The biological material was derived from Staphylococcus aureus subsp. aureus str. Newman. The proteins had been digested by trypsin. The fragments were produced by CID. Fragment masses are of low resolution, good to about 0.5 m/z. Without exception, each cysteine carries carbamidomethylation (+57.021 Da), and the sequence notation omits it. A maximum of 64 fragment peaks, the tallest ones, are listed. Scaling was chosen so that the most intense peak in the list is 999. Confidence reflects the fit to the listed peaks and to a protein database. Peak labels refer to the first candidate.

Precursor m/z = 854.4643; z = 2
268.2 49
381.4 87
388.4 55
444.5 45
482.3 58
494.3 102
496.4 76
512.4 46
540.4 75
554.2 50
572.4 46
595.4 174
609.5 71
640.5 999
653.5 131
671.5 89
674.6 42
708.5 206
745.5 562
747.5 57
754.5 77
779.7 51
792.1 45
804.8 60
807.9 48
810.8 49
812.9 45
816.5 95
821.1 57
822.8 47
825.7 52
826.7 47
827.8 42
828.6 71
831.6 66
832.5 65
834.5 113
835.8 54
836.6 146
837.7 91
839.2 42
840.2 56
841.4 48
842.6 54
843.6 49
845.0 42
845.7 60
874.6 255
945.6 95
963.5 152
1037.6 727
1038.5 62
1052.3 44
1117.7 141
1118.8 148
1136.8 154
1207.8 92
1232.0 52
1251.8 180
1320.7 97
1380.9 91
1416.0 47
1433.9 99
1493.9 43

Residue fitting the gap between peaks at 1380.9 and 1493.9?
The two peaks differ by 113.0; this matches leucine or isoleucine (L/I), residue mass 113.1.

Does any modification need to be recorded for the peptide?
None to report.

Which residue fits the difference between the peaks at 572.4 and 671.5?
The residue mass of valine (V) is 99.1, which matches the gap of 99.1.

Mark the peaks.
388.4 -> y3; 745.5 -> y6; 874.6 -> y7; 1037.6 -> y8; 1136.8 -> y9; 1251.8 -> y10; 1380.9 -> y11; 1493.9 -> y12; 747.5 -> y12^2; 572.4 -> b5; 671.5 -> b6; 834.5 -> b7; 963.5 -> b8; 1207.8 -> b10; 1320.7 -> b11; 1433.9 -> b12; 1118.8 -> y9-H2O; 554.2 -> b5-H2O; 653.5 -> b6-H2O; 816.5 -> b7-H2O; 945.6 -> b8-H2O; 1416.0 -> b12-H2O; 845.7 -> prec-H2O^2; 1038.5 -> y8 iso1

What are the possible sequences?
ITIEDVYEPFLIQK
Match confidence: 99%

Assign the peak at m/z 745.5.
The peak at m/z 745.5 is the ion y6, which here means the last 6 residues (PFLIQK), charge 1+.